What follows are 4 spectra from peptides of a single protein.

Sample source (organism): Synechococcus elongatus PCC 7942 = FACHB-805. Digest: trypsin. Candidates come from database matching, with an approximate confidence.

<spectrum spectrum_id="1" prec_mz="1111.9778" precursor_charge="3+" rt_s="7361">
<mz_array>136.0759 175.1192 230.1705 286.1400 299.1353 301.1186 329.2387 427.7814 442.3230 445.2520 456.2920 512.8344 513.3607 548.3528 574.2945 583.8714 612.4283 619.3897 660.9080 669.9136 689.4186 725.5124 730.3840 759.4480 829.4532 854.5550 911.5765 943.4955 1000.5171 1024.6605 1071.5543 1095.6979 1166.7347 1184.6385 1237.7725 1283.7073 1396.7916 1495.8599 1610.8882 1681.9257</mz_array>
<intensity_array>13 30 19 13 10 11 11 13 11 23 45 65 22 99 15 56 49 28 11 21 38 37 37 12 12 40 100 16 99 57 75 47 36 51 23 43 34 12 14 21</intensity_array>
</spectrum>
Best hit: (+229.16)-VLAVLEGIAAATGASVADVIVLAGNVGVEQAAR
P(correct): 99%
Peak identities: 175.1192 y1+ | 230.1705 cleaved tag | 286.1400 int VAD | 329.2387 b1+ | 442.3230 b2+ | 445.2520 y4+ | 513.3607 b3+ | 574.2945 y5+ | 612.4283 b4+ | 725.5124 b5+ | 730.3840 y7+ | 829.4532 y8+ | 854.5550 b6+ | 911.5765 b7+ | 943.4955 y9+ | 1000.5171 y10+ | 1024.6605 b8+ | 1071.5543 y11+ | 1095.6979 b9+ | 1166.7347 b10+ | 1184.6385 y12+ | 1237.7725 b11+ | 1283.7073 y13+ | 1396.7916 y14+ | 1495.8599 y15+ | 1610.8882 y16+ | 1681.9257 y17+

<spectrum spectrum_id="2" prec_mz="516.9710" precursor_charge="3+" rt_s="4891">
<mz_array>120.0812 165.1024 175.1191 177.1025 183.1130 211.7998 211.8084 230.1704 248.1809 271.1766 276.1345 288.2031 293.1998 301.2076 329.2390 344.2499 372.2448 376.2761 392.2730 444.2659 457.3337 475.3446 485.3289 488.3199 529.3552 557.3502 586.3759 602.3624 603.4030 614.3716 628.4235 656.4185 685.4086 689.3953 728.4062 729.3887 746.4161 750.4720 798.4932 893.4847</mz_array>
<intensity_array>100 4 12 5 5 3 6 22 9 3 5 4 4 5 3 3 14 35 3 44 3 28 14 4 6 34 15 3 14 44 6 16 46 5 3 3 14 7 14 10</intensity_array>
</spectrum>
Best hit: (+229.16)-VDLVFGSNSILR
P(correct): 99%
Peak identities: 120.0812 imm. F | 175.1191 y1+ | 230.1704 cleaved tag | 271.1766 y2-NH3+ | 288.2031 y2+ | 329.2390 b1+ | 444.2659 b2+ | 488.3199 y4+ | 529.3552 a3+ | 557.3502 b3+ | 602.3624 y5+ | 628.4235 a4+ | 656.4185 b4+ | 689.3953 y6+ | 728.4062 y7-H2O+ | 729.3887 y7-NH3+ | 746.4161 y7+ | 893.4847 y8+
Probable co-eluting peptide: (+229.16)-AAIEALFQVK(+229.16) (3+), giving 372.2448 b2+ | 376.2761 y1+ | 475.3446 y2+ | 485.3289 b3+ | 603.4030 y3+ | 614.3716 b4+ | 685.4086 b5+ | 750.4720 y4+ | 798.4932 b6+

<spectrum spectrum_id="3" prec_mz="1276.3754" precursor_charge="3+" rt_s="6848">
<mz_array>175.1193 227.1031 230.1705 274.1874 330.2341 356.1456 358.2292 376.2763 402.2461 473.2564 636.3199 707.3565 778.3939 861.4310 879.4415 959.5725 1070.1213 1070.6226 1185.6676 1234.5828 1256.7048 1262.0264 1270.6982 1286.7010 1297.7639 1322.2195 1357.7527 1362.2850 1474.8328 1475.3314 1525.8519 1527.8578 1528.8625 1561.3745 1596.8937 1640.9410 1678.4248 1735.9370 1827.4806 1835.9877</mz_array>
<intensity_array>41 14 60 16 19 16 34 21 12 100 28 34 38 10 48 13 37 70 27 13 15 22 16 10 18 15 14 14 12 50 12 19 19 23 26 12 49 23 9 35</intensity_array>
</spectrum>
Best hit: (+229.16)-QDYAATPEELLLDRTQLLGLTAPEMTVLIGGLR
P(correct): 99%
Peak identities: 175.1193 y1+ | 227.1031 int PE | 230.1705 cleaved tag | 330.2341 a1+ | 356.1456 int PEE | 358.2292 b1+ | 402.2461 y4+ | 473.2564 b2+ | 636.3199 b3+ | 707.3565 b4+ | 778.3939 b5+ | 861.4310 b6-H2O+ | 879.4415 b6+ | 959.5725 y9+ | 1070.1213 y20++ | 1070.6226 y20++ iso1 | 1185.6676 y11+ | 1234.5828 b9+ | 1256.7048 y12+ | 1270.6982 precursor-NH3+++ | 1357.7527 y13+ | 1474.8328 y27++ | 1527.8578 y15+ | 1528.8625 y15+ iso1 | 1640.9410 y16+

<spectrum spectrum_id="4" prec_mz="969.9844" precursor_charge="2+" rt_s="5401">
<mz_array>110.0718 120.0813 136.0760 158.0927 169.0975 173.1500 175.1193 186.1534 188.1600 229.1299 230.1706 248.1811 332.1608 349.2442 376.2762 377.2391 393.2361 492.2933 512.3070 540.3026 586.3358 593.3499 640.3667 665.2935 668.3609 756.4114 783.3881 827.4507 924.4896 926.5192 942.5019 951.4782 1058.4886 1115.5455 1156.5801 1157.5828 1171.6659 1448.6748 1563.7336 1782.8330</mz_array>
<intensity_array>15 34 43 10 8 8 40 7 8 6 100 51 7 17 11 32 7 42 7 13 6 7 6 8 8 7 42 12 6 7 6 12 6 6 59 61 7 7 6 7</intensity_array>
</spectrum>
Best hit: (+229.16)-FYQDPAYFADVFAR
P(correct): 99%
Peak identities: 120.0813 imm. F | 136.0760 imm. Y | 158.0927 y1-NH3+ | 169.0975 int PA | 175.1193 y1+ | 229.1299 y2-NH3+ | 230.1706 cleaved tag | 332.1608 int PAY | 349.2442 a1+ | 377.2391 b1+ | 492.2933 y4+ | 512.3070 a2+ | 540.3026 b2+ | 640.3667 a3+ | 665.2935 int PAYFAD | 668.3609 b3+ | 783.3881 b4+ | 951.4782 b6+ | 1156.5801 y10+ | 1157.5828 y10+ iso1

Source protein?
Catalase-peroxidase (katG, Q31MN3).

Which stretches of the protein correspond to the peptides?
FYQDPAYFADVFAR (391-404), VLAVLEGIAAATGASVADVIVLAGNVGVEQAAR (506-538), QDYAATPEELLLDRTQLLGLTAPEMTVLIGGLR (581-613), VDLVFGSNSILR (674-685).

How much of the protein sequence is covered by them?
13%, that is 92 of 720 residues.